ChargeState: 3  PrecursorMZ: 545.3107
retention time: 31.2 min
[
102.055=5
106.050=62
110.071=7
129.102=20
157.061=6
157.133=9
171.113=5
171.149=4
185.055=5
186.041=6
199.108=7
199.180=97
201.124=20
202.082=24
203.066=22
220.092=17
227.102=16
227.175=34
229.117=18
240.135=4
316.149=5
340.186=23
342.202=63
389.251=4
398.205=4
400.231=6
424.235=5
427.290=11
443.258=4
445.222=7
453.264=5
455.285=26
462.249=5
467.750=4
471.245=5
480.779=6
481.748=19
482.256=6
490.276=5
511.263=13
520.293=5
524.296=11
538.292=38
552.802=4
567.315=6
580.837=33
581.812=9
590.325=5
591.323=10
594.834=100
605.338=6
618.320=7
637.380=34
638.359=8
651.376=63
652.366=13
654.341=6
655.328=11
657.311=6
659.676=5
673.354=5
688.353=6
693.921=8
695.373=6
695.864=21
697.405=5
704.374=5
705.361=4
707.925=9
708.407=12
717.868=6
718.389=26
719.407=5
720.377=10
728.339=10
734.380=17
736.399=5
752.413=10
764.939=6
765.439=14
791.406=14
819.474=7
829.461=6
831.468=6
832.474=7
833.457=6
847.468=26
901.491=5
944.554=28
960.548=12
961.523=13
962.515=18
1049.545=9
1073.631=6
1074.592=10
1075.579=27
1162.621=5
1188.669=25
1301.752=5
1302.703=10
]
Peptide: LLDLIEKHPELINS - very high
Mods: none
Formula: C74H124N18O23
Calculated monoisotopic mass: 1632.9087 Da
Precursor mass error: +1.0 ppm
Share of listed intensity explained: 56%
Cleavages seen: 8 of 13
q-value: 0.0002
Protein match: Transcriptional regulator, XRE family (Amuc_1361, B2UKR2)
Order not shown by the fragments: I5-E6, K7-E10
Explained peaks: imm E (102.055); y1 (106.050); imm H (110.071); a2 (199.180); internal LD-CO (201.124); y2-H2O (202.082); y2-NH3 (203.066); y2 (220.092); internal PE (227.102); b2 (227.175); internal LD (229.117); y3-NH3 (316.149); internal PEL (340.186); b3 (342.202); a4 (427.290); b4 (455.285); internal DLIE (471.245); internal PELIN (567.315); y10-NH3++ (581.812); y10++ (590.325); b10++ (594.834); b11++ (651.376); y6-H2O (654.341); y6-NH3 (655.328); y12-H2O++ (695.373); y12-NH3++ (695.864); b6 (697.405); y12++ (704.374); b12++ (707.925); y13-NH3++ (752.413); b13++ (764.939); y7-H2O (791.406); b8-H2O (944.554); y10-NH3 (1162.621); b10 (1188.669); b11 (1301.752)
Looks chimeric with: TPAQMGAALAEAMKNK (3+), giving b2 (199.108); y3 (389.251); b4 (398.205); y4 (520.293); b8 (728.339)

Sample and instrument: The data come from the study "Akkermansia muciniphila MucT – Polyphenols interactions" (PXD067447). Sample origin: Akkermansia muciniphila ATCC BAA-835. Enzyme used for proteolysis: trypsin. MS2 spectra: HCD, acquired on Orbitrap Exploris 480.